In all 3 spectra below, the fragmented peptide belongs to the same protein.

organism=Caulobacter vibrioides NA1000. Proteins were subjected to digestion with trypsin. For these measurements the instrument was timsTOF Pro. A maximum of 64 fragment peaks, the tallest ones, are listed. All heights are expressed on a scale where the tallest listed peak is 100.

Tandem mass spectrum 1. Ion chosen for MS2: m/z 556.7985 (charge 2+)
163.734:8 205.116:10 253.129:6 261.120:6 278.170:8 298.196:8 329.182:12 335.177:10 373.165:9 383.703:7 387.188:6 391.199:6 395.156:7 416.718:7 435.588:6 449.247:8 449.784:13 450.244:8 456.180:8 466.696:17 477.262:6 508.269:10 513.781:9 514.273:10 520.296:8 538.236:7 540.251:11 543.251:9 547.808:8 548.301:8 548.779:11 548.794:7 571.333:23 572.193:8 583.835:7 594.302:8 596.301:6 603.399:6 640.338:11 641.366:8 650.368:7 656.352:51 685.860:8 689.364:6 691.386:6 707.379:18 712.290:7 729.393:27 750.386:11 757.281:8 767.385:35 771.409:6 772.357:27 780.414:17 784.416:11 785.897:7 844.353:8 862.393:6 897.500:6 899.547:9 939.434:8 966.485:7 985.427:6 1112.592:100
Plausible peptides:
1. SGAIQHLAGMK (0.99)
Ion assignments:
| m/z | ion |
|---|---|
| 329.182 | b4 |
| 335.177 | y3 |
| 449.247 | y8^2 |
| 450.244 | AIQH internal |
| 594.302 | b6 |
| 656.352 | y6 |
| 689.364 | b7-H2O |
| 707.379 | b7 |
| 767.385 | y7-NH3 |
| 784.416 | y7 |
| 897.500 | y8 |
| 966.485 | b10 |
| 1112.592 | precursor |

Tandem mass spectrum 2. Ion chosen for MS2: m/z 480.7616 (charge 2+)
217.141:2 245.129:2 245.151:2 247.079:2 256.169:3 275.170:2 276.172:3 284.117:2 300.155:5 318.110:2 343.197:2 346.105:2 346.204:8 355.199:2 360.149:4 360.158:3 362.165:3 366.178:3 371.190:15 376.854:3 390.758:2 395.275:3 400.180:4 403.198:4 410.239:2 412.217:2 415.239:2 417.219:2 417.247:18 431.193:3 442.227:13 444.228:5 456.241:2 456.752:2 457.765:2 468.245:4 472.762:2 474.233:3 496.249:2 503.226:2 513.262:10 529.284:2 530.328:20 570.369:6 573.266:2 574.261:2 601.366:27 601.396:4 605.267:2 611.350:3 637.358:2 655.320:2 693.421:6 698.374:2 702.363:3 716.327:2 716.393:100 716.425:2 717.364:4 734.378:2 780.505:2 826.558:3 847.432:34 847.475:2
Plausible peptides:
1. LMDALAAAGK (0.99)
Ion assignments:
| m/z | ion |
|---|---|
| 245.129 | b2 |
| 275.170 | y3 |
| 300.155 | DAL internal |
| 318.110 | MDA internal |
| 346.204 | y4 |
| 360.158 | b3 |
| 371.190 | DALA internal |
| 403.198 | a4 |
| 417.247 | y5 |
| 431.193 | b4 |
| 530.328 | y6 |
| 601.366 | y7 |
| 698.374 | y8-H2O |
| 716.393 | y8 |
| 847.432 | y9 |

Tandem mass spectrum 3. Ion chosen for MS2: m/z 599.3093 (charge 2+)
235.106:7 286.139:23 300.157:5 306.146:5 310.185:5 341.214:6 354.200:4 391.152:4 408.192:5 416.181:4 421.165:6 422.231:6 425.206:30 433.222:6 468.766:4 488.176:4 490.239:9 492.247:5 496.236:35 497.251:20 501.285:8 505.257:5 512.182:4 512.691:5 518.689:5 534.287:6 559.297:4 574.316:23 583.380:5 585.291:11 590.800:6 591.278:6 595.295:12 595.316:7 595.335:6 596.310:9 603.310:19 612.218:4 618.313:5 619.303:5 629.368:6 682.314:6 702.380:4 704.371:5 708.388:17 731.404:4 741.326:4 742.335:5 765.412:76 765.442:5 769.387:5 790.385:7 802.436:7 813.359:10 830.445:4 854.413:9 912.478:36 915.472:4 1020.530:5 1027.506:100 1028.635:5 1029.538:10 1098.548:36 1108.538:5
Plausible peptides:
1. VADFGLVADYK (0.99)
Ion assignments:
| m/z | ion |
|---|---|
| 286.139 | b3 |
| 425.206 | y3 |
| 490.239 | b5 |
| 496.236 | y4 |
| 505.257 | y9-H2O^2 |
| 590.800 | precursor-NH3^2 |
| 595.316 | y5 |
| 603.310 | b6 |
| 702.380 | b7 |
| 708.388 | y6 |
| 765.412 | y7 |
| 912.478 | y8 |
| 1027.506 | y9 |
| 1098.548 | y10 |

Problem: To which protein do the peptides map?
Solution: Electron transfer flavoprotein subunit alpha (CCNA_00763, A0A0H3C7R1).

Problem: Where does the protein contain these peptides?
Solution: SGAIQHLAGMK (259-269), VADFGLVADYK (288-298), LMDALAAAGK (304-313).

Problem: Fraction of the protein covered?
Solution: The protein has 313 residues and they cover 32 of them (10%).